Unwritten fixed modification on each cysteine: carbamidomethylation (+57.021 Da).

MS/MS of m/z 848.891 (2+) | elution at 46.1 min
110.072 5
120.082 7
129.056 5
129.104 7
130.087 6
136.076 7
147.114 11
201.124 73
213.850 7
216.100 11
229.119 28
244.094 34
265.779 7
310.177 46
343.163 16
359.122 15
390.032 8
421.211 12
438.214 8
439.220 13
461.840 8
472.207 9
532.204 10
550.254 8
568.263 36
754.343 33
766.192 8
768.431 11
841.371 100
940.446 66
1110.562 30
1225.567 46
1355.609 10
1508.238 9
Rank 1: DLNEDGLVSWEEYK - 0.99
Elemental formula: C75H109N17O28
Theoretical neutral mass: 1695.7628 Da
Cleavages seen: 11 of 13
Neutral mass: 1695.767 Da
Peak identities: 129.10 (y1-18), 130.09 (y1-17), 136.08 (imm Y), 147.11 (y1), 201.12 (a2), 216.10 (NE-28 internal), 229.12 (b2), 244.09 (NE internal), 310.18 (y2), 343.16 (b3), 359.12 (NED internal), 421.21 (y3-18), 439.22 (y3), 472.21 (b4), 532.20 (SWEE internal), 550.25 (y4-18), 568.26 (y4), 754.34 (y5), 841.37 (y6), 940.45 (y7), 1110.56 (y9), 1225.57 (y10)

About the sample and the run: Taxon: Homo sapiens. The technique used to fragment the peptides was HCD.